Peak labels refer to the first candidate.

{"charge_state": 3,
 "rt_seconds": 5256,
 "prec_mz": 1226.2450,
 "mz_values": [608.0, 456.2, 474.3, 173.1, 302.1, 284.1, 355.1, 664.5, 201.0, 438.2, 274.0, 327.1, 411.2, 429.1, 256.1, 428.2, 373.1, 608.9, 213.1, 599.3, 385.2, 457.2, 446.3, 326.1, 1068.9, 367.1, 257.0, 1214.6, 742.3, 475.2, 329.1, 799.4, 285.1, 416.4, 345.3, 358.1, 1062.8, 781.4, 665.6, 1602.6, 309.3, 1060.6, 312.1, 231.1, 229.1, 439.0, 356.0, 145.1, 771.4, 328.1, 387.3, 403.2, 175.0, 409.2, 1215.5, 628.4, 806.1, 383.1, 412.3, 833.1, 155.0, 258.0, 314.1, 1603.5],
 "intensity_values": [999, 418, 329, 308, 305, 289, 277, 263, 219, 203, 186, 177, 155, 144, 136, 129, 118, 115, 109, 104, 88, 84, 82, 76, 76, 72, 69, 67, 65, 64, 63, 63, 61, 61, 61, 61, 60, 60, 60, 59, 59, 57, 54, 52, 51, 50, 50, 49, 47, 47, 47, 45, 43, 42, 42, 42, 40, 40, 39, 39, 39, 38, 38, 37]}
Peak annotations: 175.0 -> y1, 416.4 -> y3, 628.4 -> y5, 742.3 -> y6, 1214.6 -> y11, 608.0 -> y11++, 664.5 -> y12++, 201.0 -> b2, 302.1 -> b3, 373.1 -> b4, 474.3 -> b5, 799.4 -> b8, 284.1 -> b3-H2O, 355.1 -> b4-H2O, 456.2 -> b5-H2O, 781.4 -> b8-H2O, 173.1 -> a2, 274.0 -> a3, 356.0 -> b4-H2O isotope, 457.2 -> b5-H2O isotope, 475.2 -> b5 isotope, 1215.5 -> y11 isotope
Proposed sequence: AETATPDLTVDEVDTDDYDALVIPGGTC[Carbamidomethyl]NPDKLR, probability 90%
Modified residues: carbamidomethylation on C28
Molecular formula: C155H246N40O61S
Cleavages seen: 11 of 33
Observed mass: 3675.713 Da
Residues the ladder does not order: A1-E2, P6-L8, T9-V22, P24-C28, P30-D31, K32-L33

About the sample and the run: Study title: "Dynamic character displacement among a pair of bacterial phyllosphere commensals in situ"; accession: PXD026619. The study's record names Rhizobium sp. Leaf68 and Sphingomonas sp. Leaf257. The enzyme used for digestion was trypsin. Acquisition details: instrument Orbitrap Fusion, fragmentation HCD. Fragments were measured at unit resolution, so match them within 0.5 m/z.